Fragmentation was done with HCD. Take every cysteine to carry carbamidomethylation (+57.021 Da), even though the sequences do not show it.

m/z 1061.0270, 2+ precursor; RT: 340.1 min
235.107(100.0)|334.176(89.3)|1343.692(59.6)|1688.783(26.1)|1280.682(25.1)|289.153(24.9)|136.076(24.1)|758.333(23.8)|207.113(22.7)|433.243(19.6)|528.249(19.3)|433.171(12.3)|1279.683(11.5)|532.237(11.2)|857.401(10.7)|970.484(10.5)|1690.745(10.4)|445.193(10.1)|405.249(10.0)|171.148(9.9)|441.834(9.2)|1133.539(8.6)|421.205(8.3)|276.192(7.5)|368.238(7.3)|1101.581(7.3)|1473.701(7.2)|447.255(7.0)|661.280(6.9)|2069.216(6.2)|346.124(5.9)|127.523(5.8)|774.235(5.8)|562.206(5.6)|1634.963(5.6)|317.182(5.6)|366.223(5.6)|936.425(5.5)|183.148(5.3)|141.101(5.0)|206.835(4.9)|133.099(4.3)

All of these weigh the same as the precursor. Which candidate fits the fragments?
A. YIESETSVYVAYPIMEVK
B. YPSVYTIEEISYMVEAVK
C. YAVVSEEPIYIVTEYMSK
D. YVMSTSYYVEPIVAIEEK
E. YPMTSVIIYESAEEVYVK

C fits best. b and y ions matched in the spectrum: 0 for A, 0 for B, 10 for C, 0 for D and 0 for E.

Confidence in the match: 99%
Fragment matches: imm. Y (136.076), a2 (207.113), b2 (235.107), b3 (334.176), int. SEE (346.124), a4 (405.249), b4 (433.243), int. VSEE (445.193), y4 (528.249), y6 (758.333), y7 (857.401), y8 (970.484), y9 (1133.539), y11 (1343.692), y14 (1688.783)